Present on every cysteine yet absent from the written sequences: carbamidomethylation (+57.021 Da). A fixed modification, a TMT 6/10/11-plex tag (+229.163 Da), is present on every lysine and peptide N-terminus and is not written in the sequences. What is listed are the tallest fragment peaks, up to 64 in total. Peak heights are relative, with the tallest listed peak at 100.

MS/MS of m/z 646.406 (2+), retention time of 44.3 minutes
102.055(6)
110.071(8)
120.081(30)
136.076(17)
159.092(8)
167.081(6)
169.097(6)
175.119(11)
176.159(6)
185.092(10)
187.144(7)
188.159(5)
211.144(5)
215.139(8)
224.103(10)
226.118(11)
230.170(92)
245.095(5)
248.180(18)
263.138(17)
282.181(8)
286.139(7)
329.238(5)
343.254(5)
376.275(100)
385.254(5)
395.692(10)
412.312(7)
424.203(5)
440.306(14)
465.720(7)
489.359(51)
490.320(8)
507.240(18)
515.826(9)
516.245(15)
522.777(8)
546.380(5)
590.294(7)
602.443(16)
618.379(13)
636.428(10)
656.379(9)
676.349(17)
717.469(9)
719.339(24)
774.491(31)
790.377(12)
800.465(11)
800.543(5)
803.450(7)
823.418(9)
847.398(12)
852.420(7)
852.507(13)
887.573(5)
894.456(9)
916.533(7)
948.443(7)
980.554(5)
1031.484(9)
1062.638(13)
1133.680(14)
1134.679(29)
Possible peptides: {"PISEFIK": "85%", "another sequence or form": "15%"}
Molecular formula: C56[13C]8H104N10[15N]2O15; Backbone bonds with an ion: 4 of 6; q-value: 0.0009; Protein's organism: Oceanidesulfovibrio marinus; Measured neutral mass: 1290.797 Da; Specificity: one end was not made by the enzyme; Order taken from the database: P1-I2, S3-E4
Ion assignments: 102.055 is imm(E); 120.081 is imm(F); 230.170 is tag ion; 376.275 is y1+; 412.312 is a2+; 440.306 is b2+; 489.359 is y2+; 636.428 is y3+; 656.379 is b4+; 803.450 is b5+; 852.507 is y5+; 916.533 is b6+

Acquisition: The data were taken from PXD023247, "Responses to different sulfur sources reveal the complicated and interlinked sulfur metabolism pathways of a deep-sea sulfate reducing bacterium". The analysed material came from Oceanidesulfovibrio marinus. Sample details: run type: fraction series; strain: CS1; material: cells. Proteolytic enzyme: trypsin. MS2 spectra: HCD, acquired on Q Exactive Plus.